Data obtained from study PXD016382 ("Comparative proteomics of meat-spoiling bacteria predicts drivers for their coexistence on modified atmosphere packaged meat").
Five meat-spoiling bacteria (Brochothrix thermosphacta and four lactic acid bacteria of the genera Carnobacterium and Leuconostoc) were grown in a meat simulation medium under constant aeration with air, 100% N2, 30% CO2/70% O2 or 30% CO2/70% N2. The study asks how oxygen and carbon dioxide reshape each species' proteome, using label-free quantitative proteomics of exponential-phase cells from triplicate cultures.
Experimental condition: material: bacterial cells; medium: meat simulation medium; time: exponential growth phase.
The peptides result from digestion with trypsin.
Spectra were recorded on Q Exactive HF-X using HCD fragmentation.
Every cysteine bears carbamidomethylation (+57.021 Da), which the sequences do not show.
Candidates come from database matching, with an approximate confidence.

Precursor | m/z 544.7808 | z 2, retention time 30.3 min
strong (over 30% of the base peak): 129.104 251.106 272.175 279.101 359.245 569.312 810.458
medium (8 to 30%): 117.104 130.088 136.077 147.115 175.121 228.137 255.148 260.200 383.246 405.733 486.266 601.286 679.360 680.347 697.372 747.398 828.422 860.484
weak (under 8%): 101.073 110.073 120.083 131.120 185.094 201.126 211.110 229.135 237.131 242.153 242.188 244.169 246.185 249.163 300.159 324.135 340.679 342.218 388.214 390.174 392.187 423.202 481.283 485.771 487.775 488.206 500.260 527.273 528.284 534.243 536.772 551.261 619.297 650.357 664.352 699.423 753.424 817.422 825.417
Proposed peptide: DYLQGEHVK
How sure: confident, 99%
Chemical formula: C48H73N13O16
Theoretical neutral mass: 1087.5298 Da
Precursor error: +15.8 ppm
Cleavages seen: 6 of 8
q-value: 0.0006
Order not fixed by the main ion series: D1-Y2, G5-E6
Fragment ions:
| m/z | ion |
|---|---|
| 101.073 | Imm-Q |
| 110.073 | Imm-H |
| 129.104 | y1-H2O |
| 130.088 | y1-NH3 |
| 136.077 | Imm-Y |
| 147.115 | y1 |
| 242.153 | int LQ |
| 246.185 | y2 |
| 251.106 | a2 |
| 279.101 | b2 |
| 324.135 | int GEH |
| 340.679 | y6-NH3 2+ |
| 383.246 | y3 |
| 392.187 | b3 |
| 405.733 | y7 2+ |
| 423.202 | int GEHV |
| 569.312 | y5 |
| 679.360 | y6-H2O |
| 680.347 | y6-NH3 |
| 697.372 | y6 |
| 810.458 | y7 |